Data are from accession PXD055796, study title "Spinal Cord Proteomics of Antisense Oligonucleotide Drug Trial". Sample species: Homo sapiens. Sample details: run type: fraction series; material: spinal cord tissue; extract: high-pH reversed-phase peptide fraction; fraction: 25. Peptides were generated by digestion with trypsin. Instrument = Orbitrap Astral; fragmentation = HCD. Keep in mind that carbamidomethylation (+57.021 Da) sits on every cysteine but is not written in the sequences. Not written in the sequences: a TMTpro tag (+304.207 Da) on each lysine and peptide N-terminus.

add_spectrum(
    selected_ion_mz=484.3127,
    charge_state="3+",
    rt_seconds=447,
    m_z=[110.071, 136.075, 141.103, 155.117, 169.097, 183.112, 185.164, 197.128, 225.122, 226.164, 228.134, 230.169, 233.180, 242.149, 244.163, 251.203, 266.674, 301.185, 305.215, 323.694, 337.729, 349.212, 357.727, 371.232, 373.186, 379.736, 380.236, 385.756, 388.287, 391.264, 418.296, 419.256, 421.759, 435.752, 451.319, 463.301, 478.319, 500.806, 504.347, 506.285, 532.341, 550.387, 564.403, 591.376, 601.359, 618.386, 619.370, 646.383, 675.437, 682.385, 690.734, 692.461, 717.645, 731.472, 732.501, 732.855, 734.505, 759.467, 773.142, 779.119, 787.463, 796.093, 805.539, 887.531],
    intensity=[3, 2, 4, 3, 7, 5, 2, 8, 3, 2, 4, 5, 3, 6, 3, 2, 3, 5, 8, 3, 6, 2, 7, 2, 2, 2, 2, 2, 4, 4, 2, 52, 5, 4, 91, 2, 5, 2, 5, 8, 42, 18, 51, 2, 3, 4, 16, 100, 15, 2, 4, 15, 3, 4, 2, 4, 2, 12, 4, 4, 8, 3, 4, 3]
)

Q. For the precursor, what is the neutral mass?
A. 1449.916 Da; that is (m/z − 1.00728) times 3.

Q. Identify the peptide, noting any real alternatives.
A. NLNIQLK, probability 0.99

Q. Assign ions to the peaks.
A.
y1 451.319
y1^2+ 226.164
y2 564.403
y3 692.461
y4 805.539
b1 419.256
b2 532.341
b3 646.383
b4 759.467
b5 887.531
y3-NH3 675.437
a1 391.264
a2 504.347
a3 618.386
a4 731.472
internal LN 228.134
internal IQ 242.149
whole tag 305.215

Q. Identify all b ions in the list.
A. b1, b2, b3, b4 and b5.